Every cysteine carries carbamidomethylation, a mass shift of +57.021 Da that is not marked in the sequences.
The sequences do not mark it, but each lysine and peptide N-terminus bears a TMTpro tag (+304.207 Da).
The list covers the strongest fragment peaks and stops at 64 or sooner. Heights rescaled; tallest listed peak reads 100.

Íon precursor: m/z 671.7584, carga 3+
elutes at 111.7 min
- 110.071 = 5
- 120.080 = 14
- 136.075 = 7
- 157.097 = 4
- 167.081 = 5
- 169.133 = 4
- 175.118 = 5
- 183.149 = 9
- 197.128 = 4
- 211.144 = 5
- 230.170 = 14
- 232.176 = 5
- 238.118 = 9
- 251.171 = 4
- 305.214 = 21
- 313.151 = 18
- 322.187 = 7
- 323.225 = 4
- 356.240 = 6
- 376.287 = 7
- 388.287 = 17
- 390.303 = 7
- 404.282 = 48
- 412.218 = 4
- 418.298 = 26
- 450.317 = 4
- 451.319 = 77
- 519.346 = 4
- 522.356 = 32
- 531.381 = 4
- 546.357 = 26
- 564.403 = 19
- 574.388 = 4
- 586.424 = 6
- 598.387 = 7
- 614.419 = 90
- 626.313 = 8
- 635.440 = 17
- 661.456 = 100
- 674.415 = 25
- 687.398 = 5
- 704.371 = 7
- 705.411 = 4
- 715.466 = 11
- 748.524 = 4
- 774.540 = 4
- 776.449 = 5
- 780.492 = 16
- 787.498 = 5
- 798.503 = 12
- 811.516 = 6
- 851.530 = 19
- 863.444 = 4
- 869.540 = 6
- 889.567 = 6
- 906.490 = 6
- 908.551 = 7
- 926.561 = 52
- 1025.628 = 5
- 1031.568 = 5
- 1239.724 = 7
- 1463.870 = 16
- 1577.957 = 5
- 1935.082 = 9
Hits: {"VPLPSAGVVDIPIK": 0.99}
PTMs: only the fixed ones; Elemental formula: C82[13C]14H163N17[15N]4O24; Theoretical neutral mass: 2012.2531 Da; Intensity explained: 60%; Bonds covered: 11 of 13; Protein match: Pseudouridylate synthase RPUSD4, mitochondrial (Rpusd4, Q9CWX4); Position in protein: 192-205; Species: Mus musculus; Observed mass: 2012.253 Da
Marked peaks: 451.319 is y1 +K, 564.403 is y2 +I, 661.456 is y3 +P, 774.540 is y4 +I, 889.567 is y5 +D, 404.282 is b1 +V, 614.419 is b3 +PL, 798.503 is b5 +PS, 869.540 is b6 +A, 926.561 is b7 +G, 1025.628 is b8 +V, 1239.724 is b10 +VD, 780.492 is b5-H2O, 851.530 is b6-H2O, 908.551 is b7-H2O, 376.287 is a1, 586.424 is a3, 157.097 is internal-GV, 183.149 is internal-PL-CO, 211.144 is internal-PL, 313.151 is internal-PSAG, 412.218 is internal-PSAGV, 305.214 is intact tag

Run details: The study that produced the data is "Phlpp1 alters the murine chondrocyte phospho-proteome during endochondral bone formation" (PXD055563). The sample material stems from Mus musculus. The digesting enzyme was trypsin. MS/MS acquired on Orbitrap Fusion Lumos.